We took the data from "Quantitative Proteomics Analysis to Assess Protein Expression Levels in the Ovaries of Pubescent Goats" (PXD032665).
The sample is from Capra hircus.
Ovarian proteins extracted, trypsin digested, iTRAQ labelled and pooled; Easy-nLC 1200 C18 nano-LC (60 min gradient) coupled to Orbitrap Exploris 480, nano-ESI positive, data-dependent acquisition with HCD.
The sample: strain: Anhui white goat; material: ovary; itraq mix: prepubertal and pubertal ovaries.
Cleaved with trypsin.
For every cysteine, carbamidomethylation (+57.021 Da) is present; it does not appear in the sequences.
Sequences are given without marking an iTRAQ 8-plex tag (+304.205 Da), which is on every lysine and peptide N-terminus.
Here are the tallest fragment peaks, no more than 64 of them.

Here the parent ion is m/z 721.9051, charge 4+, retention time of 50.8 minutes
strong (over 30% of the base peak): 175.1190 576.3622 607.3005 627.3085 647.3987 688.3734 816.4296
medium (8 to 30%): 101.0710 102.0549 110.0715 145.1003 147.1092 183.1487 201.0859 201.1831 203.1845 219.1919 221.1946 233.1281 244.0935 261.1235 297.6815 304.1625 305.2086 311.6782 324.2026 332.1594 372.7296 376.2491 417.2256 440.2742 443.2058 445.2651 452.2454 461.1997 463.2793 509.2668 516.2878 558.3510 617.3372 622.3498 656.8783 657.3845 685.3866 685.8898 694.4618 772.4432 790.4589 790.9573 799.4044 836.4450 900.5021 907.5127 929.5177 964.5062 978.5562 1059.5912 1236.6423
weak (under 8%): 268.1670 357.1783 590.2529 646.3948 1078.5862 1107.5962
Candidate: M(+15.99)GLVDQLVEPLGPGVKPPEER (prob. 99%)
Modifications: oxidation on M1 | Formula: C114[13C]14H214N32[15N]2O38S | Mass error: -2.6 ppm | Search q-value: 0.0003 | Stretches of unproven order: V4-D5, L7-E9, P10-L11, P13-V15, P17-E19
Ion assignments: 101.0710 = immonium Q, 102.0549 = immonium E, 175.1190 = y1, 268.1670 = internal-PLG, 304.1625 = y2, 357.1783 = internal-DQL, 452.2454 = b1, 509.2668 = b2, 558.3510 = b3-64, 622.3498 = b3, 627.3085 = y5, 656.8783 = y9(2+), 657.3845 = y9(2+) isotope, 685.3866 = y10(2+), 685.8898 = y10(2+) isotope, 772.4432 = b5-64, 790.4589 = y12(2+), 790.9573 = y12(2+) isotope, 836.4450 = b5, 900.5021 = b6-64, 964.5062 = b6, 1059.5912 = y6